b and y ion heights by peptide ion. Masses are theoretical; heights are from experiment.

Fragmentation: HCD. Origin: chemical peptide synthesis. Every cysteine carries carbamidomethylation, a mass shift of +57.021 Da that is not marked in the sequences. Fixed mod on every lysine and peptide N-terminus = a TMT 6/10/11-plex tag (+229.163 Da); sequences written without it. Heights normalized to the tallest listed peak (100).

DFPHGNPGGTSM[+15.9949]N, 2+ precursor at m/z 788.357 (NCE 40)
133.061: I = 5 = y1
280.096: I = 16 = y2
345.197: I = 71 = b1
367.128: I = 6 = y3
449.224: I = 82 = b6²⁺
468.176: I = 2 = y4
492.266: I = 100 = b2
497.751: I = 11 = b7²⁺
526.262: I = 14 = b8²⁺
554.772: I = 10 = b9²⁺
589.318: I = 32 = b3
605.296: I = 3 = b10²⁺
648.812: I = 2 = b11²⁺
679.272: I = 13 = y7
726.377: I = 32 = b4
783.399: I = 22 = b5
897.442: I = 52 = b6
1051.516: I = 3 = b8
1108.537: I = 2 = b9

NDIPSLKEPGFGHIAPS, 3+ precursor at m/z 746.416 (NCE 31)
203.103: I = 53 = y2
274.140: I = 15 = y3
459.240: I = 15 = b2
572.324: I = 15 = b3
581.304: I = 2 = y6
613.879: I = 11 = b7²⁺
669.377: I = 2 = b4
678.400: I = 55 = b8²⁺
755.438: I = 9 = b10²⁺
756.409: I = 4 = b5
828.972: I = 25 = b11²⁺
857.482: I = 100 = b12²⁺
882.447: I = 4 = y9
926.012: I = 68 = b13²⁺
982.554: I = 30 = b14²⁺
1018.073: I = 47 = b15²⁺
1355.793: I = 4 = b8

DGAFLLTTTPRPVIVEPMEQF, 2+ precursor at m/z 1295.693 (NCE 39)
166.086: I = 8 = y1
294.145: I = 4 = y2
345.197: I = 53 = b1
402.219: I = 34 = b2
423.187: I = 3 = y3
473.256: I = 86 = b3
620.324: I = 100 = b4
651.281: I = 14 = y5
701.898: I = 5 = b11²⁺
733.408: I = 69 = b5
799.959: I = 5 = b13²⁺
846.492: I = 33 = b6
856.501: I = 8 = b14²⁺
906.035: I = 8 = b15²⁺
947.540: I = 14 = b7
970.556: I = 20 = b16²⁺
1019.083: I = 7 = b17²⁺
1048.588: I = 7 = b8
1084.603: I = 6 = b18²⁺
1149.124: I = 8 = b19²⁺
1149.635: I = 17 = b9
1213.154: I = 2 = b20²⁺
1441.751: I = 12 = y12
1542.798: I = 4 = y13
1643.846: I = 5 = y14
1744.894: I = 6 = y15
1857.978: I = 5 = y16

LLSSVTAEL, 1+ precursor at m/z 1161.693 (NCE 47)
343.254: I = 100 = b1
456.338: I = 41 = b2
543.370: I = 32 = b3
630.402: I = 14 = b4
729.471: I = 2 = b5

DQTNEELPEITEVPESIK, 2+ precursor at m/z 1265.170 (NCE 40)
345.197: I = 30 = b1
376.276: I = 44 = y1
473.256: I = 19 = b2
489.360: I = 12 = y2
574.303: I = 14 = b3
576.392: I = 28 = y3
688.346: I = 22 = b4
705.434: I = 3 = y4
802.487: I = 95 = y5
817.389: I = 45 = b5
901.556: I = 12 = y6
946.432: I = 100 = b6
1030.598: I = 5 = y7
1059.516: I = 56 = b7
1131.646: I = 8 = y8
1156.568: I = 2 = b8
1244.730: I = 3 = y9
1285.611: I = 13 = b9
1398.695: I = 4 = b10
1470.825: I = 9 = y11
1499.743: I = 2 = b11
1583.909: I = 1 = y12
1628.785: I = 4 = b12
1727.854: I = 2 = b13